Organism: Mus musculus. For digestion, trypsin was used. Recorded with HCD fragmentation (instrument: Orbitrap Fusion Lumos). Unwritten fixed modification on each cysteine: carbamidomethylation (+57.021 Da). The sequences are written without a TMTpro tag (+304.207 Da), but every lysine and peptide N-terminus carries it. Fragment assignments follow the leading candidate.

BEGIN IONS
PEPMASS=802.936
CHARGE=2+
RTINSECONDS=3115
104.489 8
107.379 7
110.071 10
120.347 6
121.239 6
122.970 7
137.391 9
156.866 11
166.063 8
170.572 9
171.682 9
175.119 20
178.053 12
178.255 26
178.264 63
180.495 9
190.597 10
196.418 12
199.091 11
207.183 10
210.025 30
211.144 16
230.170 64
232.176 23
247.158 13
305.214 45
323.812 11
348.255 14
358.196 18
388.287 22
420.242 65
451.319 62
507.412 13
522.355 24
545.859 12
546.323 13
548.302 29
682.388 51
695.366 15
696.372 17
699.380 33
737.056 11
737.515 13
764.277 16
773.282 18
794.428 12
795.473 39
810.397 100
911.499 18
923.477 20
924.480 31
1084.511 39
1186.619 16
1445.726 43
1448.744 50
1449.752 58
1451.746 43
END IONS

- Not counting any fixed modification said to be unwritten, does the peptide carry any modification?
  No.

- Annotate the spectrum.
  451.319 is y1 +K | 522.355 is y2 +A | 682.388 is y3 +C | 795.473 is y4 +I | 420.242 is b1 +D | 548.302 is b2 +Q | 695.366 is b3 +F | 810.397 is b4 +D | 923.477 is b5 +I | 794.428 is p-NH3²⁺ | 305.214 is intact tag

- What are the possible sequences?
  DQFDICAK
Est. probability: 99%
Close rivals: none found

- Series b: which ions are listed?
  b1, b2, b3, b4 and b5.

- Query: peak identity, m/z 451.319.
  That peak, m/z 451.319, is y1: the last residue (K), charge 1+.

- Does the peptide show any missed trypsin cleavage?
  There are none.

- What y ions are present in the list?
  y1, y2, y3 and y4.